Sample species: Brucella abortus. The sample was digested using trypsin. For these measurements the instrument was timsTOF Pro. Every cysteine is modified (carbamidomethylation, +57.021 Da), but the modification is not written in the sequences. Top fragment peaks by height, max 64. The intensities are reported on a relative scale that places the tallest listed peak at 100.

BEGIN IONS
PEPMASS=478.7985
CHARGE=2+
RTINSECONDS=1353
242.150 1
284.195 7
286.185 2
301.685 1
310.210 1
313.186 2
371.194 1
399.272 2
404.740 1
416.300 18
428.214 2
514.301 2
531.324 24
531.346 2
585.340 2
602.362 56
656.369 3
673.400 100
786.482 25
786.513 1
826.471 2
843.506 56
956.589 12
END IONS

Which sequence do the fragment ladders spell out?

The precursor appears at m/z 478.7985 with charge 2+; its neutral mass is 955.582 Da.

y ions: C-terminus first, starting mass water plus a proton (19.018):
y? 416.300: +397.282 = a gap of unknown composition
y? 531.324: +115.024 = D
y? 602.362: +71.038 = A
y? 673.400: +71.038 = A
y? 786.482: +113.082 = L/I
y? 843.506: +57.024 = G
MH+ exceeds the last y ion by 113.08, corresponding to L/I

From these steps alone: LGLAAD[397.282]. L is written for L/I.

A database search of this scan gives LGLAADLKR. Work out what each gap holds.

397.282 Da is LKR, whose residues add up to 397.280.
Its calculated mass is 955.581 Da, and the precursor gives 955.582.

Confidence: 99%
Peak annotations:
673.400	y6
843.506	y8
602.362	y5
786.482	y7
531.324	y4
416.300	y3
956.589	p
284.195	b3
656.369	y6-NH3
585.340	y5-NH3
514.301	y4-NH3
826.471	y8-NH3
399.272	y3-NH3
286.185	y2-NH3
313.186	internal-GLAA
242.150	internal-GLA
301.685	y5^2
371.194	internal-LAAD